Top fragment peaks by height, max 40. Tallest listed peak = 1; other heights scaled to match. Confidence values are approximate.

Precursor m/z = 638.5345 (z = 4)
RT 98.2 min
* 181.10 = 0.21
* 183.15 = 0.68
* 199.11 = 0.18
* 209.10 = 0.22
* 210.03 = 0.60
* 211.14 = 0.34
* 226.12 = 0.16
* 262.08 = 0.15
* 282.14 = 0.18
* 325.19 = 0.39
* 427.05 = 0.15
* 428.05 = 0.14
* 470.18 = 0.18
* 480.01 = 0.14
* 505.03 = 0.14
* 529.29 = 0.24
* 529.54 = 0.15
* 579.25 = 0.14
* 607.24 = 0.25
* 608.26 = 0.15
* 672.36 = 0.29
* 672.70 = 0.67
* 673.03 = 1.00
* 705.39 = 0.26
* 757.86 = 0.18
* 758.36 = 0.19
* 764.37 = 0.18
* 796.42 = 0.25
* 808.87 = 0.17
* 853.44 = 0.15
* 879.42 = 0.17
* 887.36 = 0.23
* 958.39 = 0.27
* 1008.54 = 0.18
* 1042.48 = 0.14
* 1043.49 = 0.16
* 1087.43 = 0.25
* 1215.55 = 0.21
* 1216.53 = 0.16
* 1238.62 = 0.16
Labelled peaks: y7 at 887.36, y8 +A at 958.39, y9 +E at 1087.43, y10 +K at 1215.55, y10^2+ at 608.26, b2 +TC[Carbamidomethyl] at 262.08, b4 +HA at 470.18, b5 +H at 607.24, y21-H2O^2+ at 1216.53, a5 at 579.25
Putative peptide: TC[Carbamidomethyl]HAHPTMSEALKEAC[Carbamidomethyl]MAC[Carbamidomethyl]FAK
Certainty: fairly high
Mods: carbamidomethylation on C2, carbamidomethylation on C16 and carbamidomethylation on C19; Formula: C105H167N31O33S5; Calculated mass: 2550.0946 Da; Matched intensity: 20%; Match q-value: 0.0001; Measured neutral mass: 2550.109 Da; Order taken from the database: T1-C2, H3-A4, P6-L12, C16-K22

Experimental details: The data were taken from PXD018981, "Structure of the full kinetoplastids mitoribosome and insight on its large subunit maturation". Species listed for the study: Leishmania tarentolae and Trypanosoma cruzi cruzi. Proteins were proteolysed with trypsin. Measured on Q Exactive.